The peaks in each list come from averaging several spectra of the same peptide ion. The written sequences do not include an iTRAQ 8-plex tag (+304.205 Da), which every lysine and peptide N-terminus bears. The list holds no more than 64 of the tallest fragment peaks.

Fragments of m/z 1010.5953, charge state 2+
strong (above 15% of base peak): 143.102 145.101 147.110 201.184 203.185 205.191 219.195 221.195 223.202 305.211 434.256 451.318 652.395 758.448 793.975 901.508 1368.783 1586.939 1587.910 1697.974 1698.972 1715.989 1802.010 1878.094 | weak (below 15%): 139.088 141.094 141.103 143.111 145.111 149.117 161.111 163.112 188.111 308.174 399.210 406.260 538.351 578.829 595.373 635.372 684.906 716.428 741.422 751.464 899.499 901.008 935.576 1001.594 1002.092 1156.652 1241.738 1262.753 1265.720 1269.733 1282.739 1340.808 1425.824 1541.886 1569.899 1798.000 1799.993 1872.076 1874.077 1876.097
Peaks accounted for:
y1 +K: 451.32
y2 +S: 538.35
y3 +G: 595.37
y4 +G: 652.40
y5 +V: 751.46
y7 +AI: 935.58
y10 +PMV: 1262.75
y13 +PAR: 1586.94
y13^2: 793.98
b1 +E: 434.26
b4 +PAR: 758.45
b8: 1156.65
b8^2: 578.83
b9 +I: 1269.73
b9^2: 635.37
b10^2 +V: 684.91
b11 +G: 1425.82
b4-NH3: 741.42
a1: 406.26
a9: 1241.74
prec-H2O^2: 1001.59
prec-NH3^2: 1002.09
PMVA internal: 399.21
cleaved tag: 305.21
Best hit: EPARPMVAIVGGSK
Estimated confidence: 0.99
Other contenders: none in contention
Modifications: only the fixed ones; Explained intensity: 31%; Protein: Phosphoglycerate kinase (pgk, P0A799); Taxon: Escherichia coli; Order not shown by the fragments: P2-R4, P5-V7

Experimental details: Species: Escherichia coli. For these spectra the fragmentation method was HCD.